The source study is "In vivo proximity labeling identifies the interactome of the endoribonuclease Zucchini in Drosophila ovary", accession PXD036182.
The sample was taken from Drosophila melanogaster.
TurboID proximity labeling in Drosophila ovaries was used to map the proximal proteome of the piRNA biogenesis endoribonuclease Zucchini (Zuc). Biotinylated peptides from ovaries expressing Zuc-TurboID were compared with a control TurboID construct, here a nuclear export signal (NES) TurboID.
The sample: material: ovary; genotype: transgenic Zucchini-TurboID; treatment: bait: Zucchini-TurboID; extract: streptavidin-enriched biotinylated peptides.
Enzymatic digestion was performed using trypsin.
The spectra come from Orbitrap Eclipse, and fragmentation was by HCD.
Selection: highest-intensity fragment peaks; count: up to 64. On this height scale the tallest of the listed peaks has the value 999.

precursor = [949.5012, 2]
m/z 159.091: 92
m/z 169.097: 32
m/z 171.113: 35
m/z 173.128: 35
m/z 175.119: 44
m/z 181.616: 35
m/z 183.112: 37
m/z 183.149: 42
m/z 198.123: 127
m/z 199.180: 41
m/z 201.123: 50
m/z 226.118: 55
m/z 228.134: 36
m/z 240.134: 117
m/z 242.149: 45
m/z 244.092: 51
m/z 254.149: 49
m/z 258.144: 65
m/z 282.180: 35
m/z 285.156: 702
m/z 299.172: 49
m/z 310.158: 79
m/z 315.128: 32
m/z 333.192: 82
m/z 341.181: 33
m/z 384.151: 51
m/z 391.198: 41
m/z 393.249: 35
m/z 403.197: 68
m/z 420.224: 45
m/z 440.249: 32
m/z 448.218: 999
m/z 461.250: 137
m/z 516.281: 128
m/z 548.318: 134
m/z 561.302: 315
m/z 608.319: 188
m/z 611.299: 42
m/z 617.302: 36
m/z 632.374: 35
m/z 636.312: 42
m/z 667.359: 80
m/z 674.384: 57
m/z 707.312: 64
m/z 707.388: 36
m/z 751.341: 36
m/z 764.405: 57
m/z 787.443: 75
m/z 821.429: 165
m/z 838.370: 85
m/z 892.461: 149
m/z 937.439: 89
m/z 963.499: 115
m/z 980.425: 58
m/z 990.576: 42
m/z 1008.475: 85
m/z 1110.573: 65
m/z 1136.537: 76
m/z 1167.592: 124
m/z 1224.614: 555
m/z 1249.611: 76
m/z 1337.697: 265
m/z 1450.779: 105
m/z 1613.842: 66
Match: (+57.02)-INYLIGGFAAGGVFGAWK
Estimated confidence: high
Other possibilities: none
Calculated monoisotopic mass: 1896.9887 Da
Share of listed intensity explained: 65%
Bond coverage: 15 of 17
Species: Drosophila melanogaster
Precursor neutral mass: 1896.988 Da
Stretches of unproven order: G15-A16, W17-K18
Peak assignments:
* 159.091 = imm W
* 171.113 = b1
* 228.134 = IGG internal
* 285.156 = b2
* 333.192 = y2
* 391.198 = NYL internal
* 420.224 = a3
* 448.218 = b3
* 461.250 = y4
* 561.302 = b4
* 608.319 = y5
* 674.384 = b5
* 707.388 = y6
* 764.405 = y7
* 821.429 = y8
* 892.461 = y9
* 963.499 = y10
* 1110.573 = y11
* 1167.592 = y12
* 1224.614 = y13
* 1337.697 = y14
* 1450.779 = y15
* 1613.842 = y16